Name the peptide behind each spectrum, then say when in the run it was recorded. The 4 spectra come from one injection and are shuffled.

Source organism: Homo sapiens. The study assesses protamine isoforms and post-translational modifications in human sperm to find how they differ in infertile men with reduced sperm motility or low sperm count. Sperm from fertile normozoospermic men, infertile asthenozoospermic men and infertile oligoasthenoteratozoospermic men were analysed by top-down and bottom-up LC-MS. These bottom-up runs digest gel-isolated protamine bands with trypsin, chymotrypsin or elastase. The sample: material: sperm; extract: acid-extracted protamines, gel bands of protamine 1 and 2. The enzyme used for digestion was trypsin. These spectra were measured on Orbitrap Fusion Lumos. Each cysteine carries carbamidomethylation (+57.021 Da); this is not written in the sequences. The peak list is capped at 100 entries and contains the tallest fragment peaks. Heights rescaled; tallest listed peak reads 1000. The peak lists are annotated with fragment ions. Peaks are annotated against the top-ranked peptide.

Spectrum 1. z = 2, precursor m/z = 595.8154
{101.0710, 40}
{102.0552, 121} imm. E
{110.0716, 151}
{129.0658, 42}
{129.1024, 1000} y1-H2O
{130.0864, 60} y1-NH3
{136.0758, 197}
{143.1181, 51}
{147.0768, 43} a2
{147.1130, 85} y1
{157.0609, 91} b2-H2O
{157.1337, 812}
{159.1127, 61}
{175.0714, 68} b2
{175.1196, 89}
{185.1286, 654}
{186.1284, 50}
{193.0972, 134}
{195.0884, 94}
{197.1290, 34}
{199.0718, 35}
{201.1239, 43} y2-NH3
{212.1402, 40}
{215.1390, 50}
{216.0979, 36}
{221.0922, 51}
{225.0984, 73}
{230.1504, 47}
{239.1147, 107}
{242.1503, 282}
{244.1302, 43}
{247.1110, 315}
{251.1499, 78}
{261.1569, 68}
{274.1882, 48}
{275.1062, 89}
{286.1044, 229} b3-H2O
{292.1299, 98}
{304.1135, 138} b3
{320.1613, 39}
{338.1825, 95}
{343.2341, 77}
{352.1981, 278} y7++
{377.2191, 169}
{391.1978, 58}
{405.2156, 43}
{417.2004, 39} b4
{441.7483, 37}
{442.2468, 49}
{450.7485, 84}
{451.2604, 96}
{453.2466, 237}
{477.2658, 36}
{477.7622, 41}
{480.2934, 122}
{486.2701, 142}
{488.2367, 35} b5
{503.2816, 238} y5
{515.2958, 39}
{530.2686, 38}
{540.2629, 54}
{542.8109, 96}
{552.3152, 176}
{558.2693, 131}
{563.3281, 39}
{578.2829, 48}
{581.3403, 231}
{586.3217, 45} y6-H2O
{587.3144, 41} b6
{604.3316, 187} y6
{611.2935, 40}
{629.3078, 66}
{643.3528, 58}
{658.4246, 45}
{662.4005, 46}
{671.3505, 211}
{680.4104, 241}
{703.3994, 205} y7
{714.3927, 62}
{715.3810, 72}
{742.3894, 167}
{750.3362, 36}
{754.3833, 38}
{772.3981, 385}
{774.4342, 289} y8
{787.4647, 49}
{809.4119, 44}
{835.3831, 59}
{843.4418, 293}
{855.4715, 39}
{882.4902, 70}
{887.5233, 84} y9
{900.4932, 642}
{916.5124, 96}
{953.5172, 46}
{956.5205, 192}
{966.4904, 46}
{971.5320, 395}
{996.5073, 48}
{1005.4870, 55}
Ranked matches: {"SSELAVTPSTAK": 0.99}
Retention time: 14.4 min

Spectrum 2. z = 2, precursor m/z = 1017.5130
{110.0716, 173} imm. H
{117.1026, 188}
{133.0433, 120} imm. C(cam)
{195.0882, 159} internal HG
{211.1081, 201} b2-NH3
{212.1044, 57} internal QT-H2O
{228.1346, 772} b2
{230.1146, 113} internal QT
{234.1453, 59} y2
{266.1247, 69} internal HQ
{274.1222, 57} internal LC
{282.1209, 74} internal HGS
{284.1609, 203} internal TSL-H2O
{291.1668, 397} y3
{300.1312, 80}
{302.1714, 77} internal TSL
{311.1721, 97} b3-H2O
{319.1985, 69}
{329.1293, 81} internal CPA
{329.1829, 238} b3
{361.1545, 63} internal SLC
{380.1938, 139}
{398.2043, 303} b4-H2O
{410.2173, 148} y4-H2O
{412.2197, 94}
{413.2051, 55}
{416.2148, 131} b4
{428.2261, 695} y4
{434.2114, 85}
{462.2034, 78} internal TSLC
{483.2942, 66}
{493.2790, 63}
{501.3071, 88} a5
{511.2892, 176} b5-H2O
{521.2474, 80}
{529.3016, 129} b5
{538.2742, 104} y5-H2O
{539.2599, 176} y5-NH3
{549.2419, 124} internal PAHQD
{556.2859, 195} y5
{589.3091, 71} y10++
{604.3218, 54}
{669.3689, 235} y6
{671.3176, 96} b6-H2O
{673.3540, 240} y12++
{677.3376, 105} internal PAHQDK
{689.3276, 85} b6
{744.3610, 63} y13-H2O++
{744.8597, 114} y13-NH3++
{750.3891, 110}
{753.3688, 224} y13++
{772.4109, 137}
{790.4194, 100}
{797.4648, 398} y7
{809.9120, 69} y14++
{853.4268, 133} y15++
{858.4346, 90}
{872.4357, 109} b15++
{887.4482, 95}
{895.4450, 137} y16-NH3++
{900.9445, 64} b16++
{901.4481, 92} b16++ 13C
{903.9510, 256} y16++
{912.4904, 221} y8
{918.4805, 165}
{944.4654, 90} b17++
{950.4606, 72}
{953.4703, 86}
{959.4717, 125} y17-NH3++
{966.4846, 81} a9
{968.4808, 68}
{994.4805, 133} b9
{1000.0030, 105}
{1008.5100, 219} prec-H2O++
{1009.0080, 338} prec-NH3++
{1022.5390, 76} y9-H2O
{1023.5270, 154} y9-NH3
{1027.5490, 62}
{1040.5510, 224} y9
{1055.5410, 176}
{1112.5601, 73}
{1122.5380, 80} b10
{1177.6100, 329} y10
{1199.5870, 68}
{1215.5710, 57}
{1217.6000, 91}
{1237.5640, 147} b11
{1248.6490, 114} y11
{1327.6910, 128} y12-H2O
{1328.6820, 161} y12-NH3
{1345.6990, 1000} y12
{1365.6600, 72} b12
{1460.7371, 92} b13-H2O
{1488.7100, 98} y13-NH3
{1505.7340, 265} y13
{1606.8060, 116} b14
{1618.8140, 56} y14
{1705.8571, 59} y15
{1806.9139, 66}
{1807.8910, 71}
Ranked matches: {"VQTSLCPAHQDKLQHGSK": 0.99}
Retention time: 12.2 min

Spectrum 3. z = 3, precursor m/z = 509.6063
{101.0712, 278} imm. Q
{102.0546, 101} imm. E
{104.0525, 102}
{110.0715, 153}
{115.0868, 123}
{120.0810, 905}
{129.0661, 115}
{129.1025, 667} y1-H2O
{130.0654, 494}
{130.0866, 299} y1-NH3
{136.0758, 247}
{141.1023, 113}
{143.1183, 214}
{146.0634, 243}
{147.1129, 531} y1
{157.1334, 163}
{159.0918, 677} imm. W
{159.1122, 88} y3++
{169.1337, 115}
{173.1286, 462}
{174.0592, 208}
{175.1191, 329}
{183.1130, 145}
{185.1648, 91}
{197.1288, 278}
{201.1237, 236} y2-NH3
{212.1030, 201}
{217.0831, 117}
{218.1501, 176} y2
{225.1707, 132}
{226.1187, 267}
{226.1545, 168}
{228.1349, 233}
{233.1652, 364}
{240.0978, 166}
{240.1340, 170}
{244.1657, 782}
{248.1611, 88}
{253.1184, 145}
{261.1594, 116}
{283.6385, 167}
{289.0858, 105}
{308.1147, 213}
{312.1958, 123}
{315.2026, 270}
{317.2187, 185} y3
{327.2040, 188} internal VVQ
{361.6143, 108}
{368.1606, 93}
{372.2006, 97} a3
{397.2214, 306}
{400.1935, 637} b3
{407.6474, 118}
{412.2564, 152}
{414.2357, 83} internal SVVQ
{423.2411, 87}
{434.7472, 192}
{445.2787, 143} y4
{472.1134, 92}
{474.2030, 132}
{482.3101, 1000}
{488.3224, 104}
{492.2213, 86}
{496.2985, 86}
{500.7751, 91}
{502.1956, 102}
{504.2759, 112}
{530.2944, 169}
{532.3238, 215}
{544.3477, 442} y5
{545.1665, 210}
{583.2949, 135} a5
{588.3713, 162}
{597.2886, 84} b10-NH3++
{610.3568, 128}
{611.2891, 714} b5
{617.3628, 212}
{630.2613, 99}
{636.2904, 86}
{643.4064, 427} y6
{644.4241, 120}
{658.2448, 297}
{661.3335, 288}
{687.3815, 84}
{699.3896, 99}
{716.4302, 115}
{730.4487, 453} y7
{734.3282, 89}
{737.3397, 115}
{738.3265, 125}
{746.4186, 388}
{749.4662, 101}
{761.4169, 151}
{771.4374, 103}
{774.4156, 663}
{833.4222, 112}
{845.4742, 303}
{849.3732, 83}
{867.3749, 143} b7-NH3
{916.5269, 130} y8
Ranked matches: {"RENPNWSVVQVAK": 0.99}
Retention time: 17.6 min

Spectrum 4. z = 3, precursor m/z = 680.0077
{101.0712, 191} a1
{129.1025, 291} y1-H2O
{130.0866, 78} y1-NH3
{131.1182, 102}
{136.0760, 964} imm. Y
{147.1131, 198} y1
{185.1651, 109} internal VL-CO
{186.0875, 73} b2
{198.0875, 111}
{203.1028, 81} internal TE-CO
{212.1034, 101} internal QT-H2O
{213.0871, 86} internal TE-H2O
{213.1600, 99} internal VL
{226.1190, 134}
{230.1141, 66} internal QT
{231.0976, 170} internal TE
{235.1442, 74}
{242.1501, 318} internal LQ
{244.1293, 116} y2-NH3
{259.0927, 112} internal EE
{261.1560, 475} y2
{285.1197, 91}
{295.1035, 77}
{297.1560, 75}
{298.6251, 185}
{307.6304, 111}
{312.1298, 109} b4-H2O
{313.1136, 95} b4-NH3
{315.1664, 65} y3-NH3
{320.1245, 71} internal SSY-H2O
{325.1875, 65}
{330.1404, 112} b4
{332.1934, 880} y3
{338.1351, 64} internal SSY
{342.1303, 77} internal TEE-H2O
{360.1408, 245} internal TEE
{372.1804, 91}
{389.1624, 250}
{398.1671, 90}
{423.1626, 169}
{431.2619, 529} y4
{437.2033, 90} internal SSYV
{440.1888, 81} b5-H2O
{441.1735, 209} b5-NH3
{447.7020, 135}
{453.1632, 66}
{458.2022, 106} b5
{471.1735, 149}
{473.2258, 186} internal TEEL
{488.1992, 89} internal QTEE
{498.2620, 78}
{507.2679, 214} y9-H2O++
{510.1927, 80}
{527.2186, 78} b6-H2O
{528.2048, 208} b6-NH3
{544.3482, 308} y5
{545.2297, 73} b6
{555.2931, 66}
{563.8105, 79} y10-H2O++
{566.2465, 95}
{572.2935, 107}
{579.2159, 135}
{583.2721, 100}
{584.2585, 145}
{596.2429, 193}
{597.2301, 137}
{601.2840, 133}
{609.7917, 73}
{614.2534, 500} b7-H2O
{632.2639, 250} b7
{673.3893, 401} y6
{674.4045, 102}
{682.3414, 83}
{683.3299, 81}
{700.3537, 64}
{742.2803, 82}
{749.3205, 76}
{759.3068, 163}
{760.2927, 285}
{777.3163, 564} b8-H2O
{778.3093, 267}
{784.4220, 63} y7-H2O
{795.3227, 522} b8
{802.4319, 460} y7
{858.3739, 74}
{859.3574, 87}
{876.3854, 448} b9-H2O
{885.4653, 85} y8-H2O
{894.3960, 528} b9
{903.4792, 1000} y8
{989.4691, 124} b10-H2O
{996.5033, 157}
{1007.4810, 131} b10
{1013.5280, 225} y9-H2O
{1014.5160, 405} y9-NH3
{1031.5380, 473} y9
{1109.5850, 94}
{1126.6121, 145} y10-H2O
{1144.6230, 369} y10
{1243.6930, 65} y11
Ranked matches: {"QGGSQSSYVLQTEELVANK": 0.99}
Retention time: 21.4 min